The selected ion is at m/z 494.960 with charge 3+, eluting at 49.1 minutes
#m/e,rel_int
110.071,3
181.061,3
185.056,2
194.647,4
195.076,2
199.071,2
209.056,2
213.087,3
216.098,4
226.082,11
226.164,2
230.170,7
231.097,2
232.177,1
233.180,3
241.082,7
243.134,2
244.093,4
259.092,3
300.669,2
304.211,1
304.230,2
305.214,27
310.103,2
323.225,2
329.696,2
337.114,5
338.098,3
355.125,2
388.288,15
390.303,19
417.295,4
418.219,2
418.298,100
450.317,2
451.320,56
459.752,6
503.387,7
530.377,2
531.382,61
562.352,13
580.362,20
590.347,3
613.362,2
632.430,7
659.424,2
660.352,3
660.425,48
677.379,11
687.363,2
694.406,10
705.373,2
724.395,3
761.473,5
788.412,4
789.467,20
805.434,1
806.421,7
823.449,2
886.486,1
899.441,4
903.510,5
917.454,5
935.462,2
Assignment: [+304.2071]-LIEENEK[+304.2071]
Est. probability: 99%
PTMs: a TMTpro tag on the N-terminus and a TMTpro tag on K7; Backbone bonds with an ion: 6 of 6; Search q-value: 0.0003; Observed mass: 1481.858 Da
Ions assigned: 216.10 internal-EN-CO | 226.08 internal-EN-H2O | 226.16 y1²⁺ | 231.10 internal-EE-CO | 241.08 internal-EE-H2O | 243.13 internal-IE | 244.09 internal-EN | 259.09 internal-EE | 305.21 whole tag | 390.30 a1 | 418.30 b1 | 451.32 y1 | 503.39 a2 | 531.38 b2 | 562.35 y2-H2O | 580.36 y2 | 632.43 a3 | 660.43 b3 | 677.38 y3-NH3 | 694.41 y3 | 761.47 a4 | 789.47 b4 | 805.43 y4-H2O | 806.42 y4-NH3 | 823.45 y4 | 886.49 b5-NH3 | 903.51 b5 | 935.46 y5-NH3

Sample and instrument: Biological source: Rattus norvegicus. Conditions of this sample: material: hippocampus; time: young adult (8 weeks old at start); tmt mix: ethanol gavage and water gavage rats; fraction: 21. Peptides were generated by digestion with trypsin. These spectra were measured on Q Exactive HF.